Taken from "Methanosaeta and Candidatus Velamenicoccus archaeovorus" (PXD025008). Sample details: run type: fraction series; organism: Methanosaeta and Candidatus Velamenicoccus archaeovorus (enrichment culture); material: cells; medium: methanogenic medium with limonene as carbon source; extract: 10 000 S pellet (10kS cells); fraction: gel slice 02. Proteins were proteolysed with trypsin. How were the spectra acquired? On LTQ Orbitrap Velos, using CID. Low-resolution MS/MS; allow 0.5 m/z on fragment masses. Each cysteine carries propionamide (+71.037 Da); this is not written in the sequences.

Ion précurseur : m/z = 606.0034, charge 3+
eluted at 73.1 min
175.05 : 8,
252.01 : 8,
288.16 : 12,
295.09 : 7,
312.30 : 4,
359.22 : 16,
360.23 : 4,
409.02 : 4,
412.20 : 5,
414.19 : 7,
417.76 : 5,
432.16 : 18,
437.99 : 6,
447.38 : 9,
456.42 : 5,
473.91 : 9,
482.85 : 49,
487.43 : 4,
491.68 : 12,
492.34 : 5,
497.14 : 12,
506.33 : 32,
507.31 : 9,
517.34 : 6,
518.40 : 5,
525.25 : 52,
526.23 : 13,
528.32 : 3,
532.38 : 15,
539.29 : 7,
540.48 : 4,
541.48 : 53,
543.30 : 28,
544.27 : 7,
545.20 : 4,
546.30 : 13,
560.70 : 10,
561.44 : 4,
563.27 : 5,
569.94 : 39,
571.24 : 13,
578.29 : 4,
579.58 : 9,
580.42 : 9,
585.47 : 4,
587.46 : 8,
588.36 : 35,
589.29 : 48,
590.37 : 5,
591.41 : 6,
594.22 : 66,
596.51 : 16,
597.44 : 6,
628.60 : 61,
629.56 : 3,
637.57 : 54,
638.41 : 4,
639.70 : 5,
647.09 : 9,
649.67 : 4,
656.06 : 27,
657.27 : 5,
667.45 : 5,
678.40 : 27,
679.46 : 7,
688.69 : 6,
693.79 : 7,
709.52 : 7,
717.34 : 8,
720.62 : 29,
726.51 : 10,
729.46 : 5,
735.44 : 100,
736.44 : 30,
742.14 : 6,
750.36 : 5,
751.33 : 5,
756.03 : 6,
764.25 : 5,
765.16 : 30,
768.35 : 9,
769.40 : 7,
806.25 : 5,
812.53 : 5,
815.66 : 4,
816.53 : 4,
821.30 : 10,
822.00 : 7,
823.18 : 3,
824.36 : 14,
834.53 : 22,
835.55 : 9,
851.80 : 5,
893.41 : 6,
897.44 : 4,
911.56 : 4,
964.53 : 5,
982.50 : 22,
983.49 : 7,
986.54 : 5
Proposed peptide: ESVNIPAISAVGATFALR
Match confidence: 0.99
Formula: C81H134N22O25; Mass error: -0.4 ppm; Intensity explained: 60%; Backbone bonds with an ion: 11 of 17; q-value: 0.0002; Neutral mass: 1814.988 Da
Assignments:
y1: 175.05
y3: 359.22
y4: 506.33
y6: 678.40
y7: 735.44
y8: 834.53
y10^2: 497.14
y12^2: 589.29
y13^2: 637.57
b5: 543.30
b8: 824.36
b9: 911.56
b10: 982.50
b10^2: 491.68
b11^2: 541.48
b12^2: 569.94
b14^2: 656.06
b16^2: 765.16
y7-18: 717.34
b4-18: 412.20
b5-18: 525.25
b9-18^2: 447.38
b10-18: 964.53
b10-18^2: 482.85
b11-18^2: 532.38
b13-18^2: 596.51
b14-18^2: 647.09
b15-18^2: 720.62
y2 or a3: 288.16
y3 13C: 360.23
y4 13C: 507.31
b5 13C: 544.27
y6 13C: 679.46
y7 13C: 736.44
y8 13C: 835.55
b10 13C: 983.49